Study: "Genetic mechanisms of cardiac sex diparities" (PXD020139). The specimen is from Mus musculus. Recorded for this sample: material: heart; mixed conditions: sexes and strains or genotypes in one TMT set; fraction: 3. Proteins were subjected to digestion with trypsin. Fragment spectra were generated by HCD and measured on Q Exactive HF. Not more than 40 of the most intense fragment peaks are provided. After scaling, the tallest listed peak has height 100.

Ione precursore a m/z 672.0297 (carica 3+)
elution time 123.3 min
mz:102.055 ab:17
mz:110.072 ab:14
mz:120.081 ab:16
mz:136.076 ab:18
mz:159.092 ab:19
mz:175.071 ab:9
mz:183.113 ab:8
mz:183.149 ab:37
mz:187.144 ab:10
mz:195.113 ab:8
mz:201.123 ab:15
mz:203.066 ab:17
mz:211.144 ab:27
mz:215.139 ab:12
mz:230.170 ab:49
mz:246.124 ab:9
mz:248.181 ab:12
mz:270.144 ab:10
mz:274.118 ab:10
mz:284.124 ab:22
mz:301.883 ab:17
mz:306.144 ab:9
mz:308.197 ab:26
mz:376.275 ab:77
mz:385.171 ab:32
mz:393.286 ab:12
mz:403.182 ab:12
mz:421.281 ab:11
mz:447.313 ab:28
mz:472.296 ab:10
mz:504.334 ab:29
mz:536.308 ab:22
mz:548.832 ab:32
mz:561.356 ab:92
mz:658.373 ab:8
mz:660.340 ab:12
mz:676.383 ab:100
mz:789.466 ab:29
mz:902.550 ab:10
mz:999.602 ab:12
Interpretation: DSVTLSWEPPLIDGGAK[+229.1629]
Conf.: high
Modifications: a TMT 6/10/11-plex tag on K17 | Monoisotopic mass: 2013.0622 Da | Precursor error: +2.5 ppm | Share of listed intensity explained: 86% | Protein: Titin (Ttn, A2ASS6) | Protein positions: 27002-27018 | Organism: Mus musculus | Observed mass: 2013.067 Da
What each peak is:
- 676.383: y5
- 561.356: y4
- 376.275: y1
- 230.170: whole tag
- 183.149: internal PL-CO
- 548.832: y9^2+
- 385.171: b4-H2O
- 504.334: y3
- 789.466: y6
- 447.313: y2
- 211.144: internal PL
- 308.197: internal PPL
- 284.124: b3-H2O
- 536.308: internal PPLID
- 159.092: W immonium
- 102.055: E immonium
- 203.066: b2
- 201.123: internal VT
- 999.602: y8
- 215.139: internal TL
- 403.182: b4
- 421.281: internal PPLI
- 274.118: internal SW
- 902.550: y7
- 187.144: internal TL-CO
- 175.071: a2
- 246.124: internal SW-CO
- 658.373: y5-H2O
- 183.113: internal VT-H2O
- 195.113: internal PP